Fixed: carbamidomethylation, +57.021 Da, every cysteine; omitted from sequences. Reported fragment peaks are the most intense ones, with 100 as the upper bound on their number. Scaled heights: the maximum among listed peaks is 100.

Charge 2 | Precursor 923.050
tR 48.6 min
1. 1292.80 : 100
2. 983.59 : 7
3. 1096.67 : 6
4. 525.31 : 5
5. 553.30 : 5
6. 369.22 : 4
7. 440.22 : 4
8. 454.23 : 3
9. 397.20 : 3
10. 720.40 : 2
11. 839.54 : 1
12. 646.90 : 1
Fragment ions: 440.22 -> b5 | 553.30 -> b6 | 646.90 -> y12(2+) | 839.54 -> y7 | 983.59 -> y9 | 1096.67 -> y10 | 1292.80 -> y12
Call: GVPDAIPVIGSPLVELLR, 90%
Modified residues: none | Theoretical neutral mass: 1844.0771 Da | Matched intensity: 88% | Cleavages seen: 5 of 17 | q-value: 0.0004 | Source protein: Cytochrome b6 (petB, P56773) | Location: 153-170 | Measured neutral mass: 1844.085 Da | Peptide ends: one end was not made by the enzyme | Stretches of unproven order: G1-A5, P7-V8, G10-S11, P12-R18

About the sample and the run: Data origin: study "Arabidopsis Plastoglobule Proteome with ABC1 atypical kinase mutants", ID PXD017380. Organism: Arabidopsis thaliana. Conditions of this sample: strain: Col-0; time: 2.5 weeks growth; medium: soil, 16 hour photoperiod. Peptides were produced with trypsin as the protease. Data acquired on Q Exactive.